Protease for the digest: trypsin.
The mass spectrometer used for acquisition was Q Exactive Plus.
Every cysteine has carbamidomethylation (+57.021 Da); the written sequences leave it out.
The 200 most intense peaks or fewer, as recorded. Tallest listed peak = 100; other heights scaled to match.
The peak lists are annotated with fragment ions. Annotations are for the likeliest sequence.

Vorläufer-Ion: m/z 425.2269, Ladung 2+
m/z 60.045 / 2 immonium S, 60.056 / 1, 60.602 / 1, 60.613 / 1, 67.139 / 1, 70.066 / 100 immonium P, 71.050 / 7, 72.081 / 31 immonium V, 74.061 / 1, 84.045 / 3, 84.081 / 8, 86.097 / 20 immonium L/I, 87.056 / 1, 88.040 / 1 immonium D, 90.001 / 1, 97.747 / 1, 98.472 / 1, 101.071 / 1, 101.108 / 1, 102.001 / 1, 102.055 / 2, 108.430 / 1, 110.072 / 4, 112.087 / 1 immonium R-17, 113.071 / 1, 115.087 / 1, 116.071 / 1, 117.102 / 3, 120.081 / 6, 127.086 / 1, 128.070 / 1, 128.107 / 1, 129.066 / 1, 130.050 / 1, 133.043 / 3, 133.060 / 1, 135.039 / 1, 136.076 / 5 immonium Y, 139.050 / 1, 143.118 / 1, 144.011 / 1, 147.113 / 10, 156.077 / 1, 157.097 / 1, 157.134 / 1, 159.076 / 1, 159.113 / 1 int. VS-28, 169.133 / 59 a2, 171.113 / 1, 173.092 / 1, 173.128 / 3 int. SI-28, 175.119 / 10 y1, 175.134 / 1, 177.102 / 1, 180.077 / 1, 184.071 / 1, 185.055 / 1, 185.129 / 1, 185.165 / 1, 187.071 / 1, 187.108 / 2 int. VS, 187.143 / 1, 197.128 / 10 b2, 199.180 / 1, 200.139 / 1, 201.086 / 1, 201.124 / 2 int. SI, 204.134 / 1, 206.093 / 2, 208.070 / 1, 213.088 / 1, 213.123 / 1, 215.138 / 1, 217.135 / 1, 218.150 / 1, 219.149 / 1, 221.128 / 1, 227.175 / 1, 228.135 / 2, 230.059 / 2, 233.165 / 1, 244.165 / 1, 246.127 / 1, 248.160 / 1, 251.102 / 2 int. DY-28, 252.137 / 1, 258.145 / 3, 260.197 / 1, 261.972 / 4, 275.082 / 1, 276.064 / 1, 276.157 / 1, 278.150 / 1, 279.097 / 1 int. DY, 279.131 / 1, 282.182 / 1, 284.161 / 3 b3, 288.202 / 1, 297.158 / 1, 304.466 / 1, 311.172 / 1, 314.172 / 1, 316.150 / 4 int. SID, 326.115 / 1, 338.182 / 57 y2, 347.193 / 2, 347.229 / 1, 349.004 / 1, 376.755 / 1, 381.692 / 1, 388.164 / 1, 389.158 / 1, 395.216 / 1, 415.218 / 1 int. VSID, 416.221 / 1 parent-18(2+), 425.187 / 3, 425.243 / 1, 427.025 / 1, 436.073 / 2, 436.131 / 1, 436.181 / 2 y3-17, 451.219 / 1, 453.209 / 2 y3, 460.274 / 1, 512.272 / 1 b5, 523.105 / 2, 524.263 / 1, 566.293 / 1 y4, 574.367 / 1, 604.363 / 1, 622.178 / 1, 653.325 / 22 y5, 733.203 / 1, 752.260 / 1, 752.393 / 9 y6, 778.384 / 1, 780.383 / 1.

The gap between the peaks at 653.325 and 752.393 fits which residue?
The spacing of 99.068 matches valine (V), whose residue mass is 99.068.

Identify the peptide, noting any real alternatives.
1. PVSIDYR (99%)

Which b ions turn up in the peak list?
b2, b3 and b5.

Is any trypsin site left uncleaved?
Missed sites: 0.

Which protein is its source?
Fibronectin (FN1, Q28275), residues 1574 to 1580 (other genes whose proteins hold it: 2).

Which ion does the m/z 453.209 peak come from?
m/z 453.209 is due to y3, that is, the last 3 residues (DYR), charge 1+.